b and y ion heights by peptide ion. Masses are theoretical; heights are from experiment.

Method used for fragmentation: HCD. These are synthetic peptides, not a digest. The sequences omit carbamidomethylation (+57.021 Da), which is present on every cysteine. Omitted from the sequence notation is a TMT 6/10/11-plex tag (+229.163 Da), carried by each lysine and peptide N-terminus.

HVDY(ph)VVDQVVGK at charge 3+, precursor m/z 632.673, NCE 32
266.686[300] [y3++]
291.166[100] [b3++]
367.229[200] [b1]
376.276[2100] [y1]
412.681[5801] [b4++]
433.297[7598] [y2]
462.215[6401] [b5++]
466.298[400] [b2]
511.749[1700] [b6++]
532.366[10000] [y3]
569.263[4500] [b7++]
581.324[400] [b3]
631.434[2100] [y4]
682.826[700] [b9++]
759.493[300] [y5]
824.354[1200] [b4]
874.520[500] [y6]
923.423[2300] [b5]
1022.491[1400] [b6]
1137.518[1300] [b7]
1265.577[400] [b8]

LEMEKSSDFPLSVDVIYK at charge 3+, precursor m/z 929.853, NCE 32
343.254[555] [b1]
376.276[2222] [y1]
472.297[555] [b2]
539.339[3333] [y2]
652.423[2222] [y3]
689.868[10000] [b8++]
751.492[1666] [y4]
763.402[2778] [b9++]
811.929[1111] [b10++]
866.518[1666] [y5]
868.471[1666] [b11++]
911.987[1111] [b12++]
965.587[555] [y6]
1019.034[1666] [b14++]
1052.619[1111] [y7]
1068.569[555] [b15++]
1262.756[555] [y9]
1409.824[555] [y10]

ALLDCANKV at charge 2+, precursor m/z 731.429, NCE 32
301.207[6401] [b1]
414.291[6299] [b2]
475.344[1600] [y2]
527.375[4299] [b3]
589.387[1899] [y3]
642.402[10000] [b4]
660.424[1700] [y4]
672.889[7202] [b8++]
802.433[1300] [b5]
820.455[7900] [y5]
873.470[1000] [b6]
935.482[4199] [y6]
987.513[900] [b7]
1048.566[3301] [y7]
1161.650[2500] [y8]

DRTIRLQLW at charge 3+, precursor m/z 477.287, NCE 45
205.097[5000] [y1]
251.153[2666] [b2++]
301.677[1500] [b3++]
318.181[833] [y2]
345.197[3999] [b1]
358.219[1833] [b4++]
414.758[667] [y6++]
436.269[1666] [b5++]
465.282[333] [y7++]
492.811[10000] [b6++]
501.298[333] [b2]
543.333[1166] [y8++]
556.841[1000] [b7++]
602.346[333] [b3]
613.383[500] [b8++]
715.425[1166] [y5]
828.509[500] [y6]
929.557[500] [y7]

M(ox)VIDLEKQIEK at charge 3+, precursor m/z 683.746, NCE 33
376.276[2200] [y1]
377.206[1100] [b1]
476.274[500] [b2]
505.318[1700] [y2]
552.363[3101] [y5++]
589.358[400] [b3]
616.884[900] [y6++]
618.402[1500] [y3]
652.388[1100] [b7++]
673.426[10000] [y7++]
704.385[1700] [b4]
716.418[800] [b8++]
730.940[1200] [y8++]
746.461[1100] [y4]
772.960[700] [b9++]
787.482[1899] [y9++]
837.016[2100] [y10++]
1673.025[200] [y10]

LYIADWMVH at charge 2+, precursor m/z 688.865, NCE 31
156.077[8398] [y1]
255.145[2400] [y2]
343.254[900] [b1]
386.186[400] [y3]
506.318[1100] [b2]
572.265[500] [y4]
619.402[1400] [b3]
690.439[1400] [b4]
805.466[10000] [b5]
991.545[6299] [b6]
1122.586[7100] [b7]
1221.654[4500] [b8]

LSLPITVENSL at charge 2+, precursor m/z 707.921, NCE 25
219.134[2209] [y2]
333.177[3024] [y3]
343.254[581] [b1]
430.286[465] [b2]
462.219[2094] [y4]
543.370[7212] [b3]
561.288[581] [y5]
640.423[581] [b4]
662.336[1163] [y6]
753.507[10000] [b5]
854.555[8257] [b6]
872.472[814] [y8]
953.623[9302] [b7]
1082.666[7677] [b8]
1196.709[931] [b9]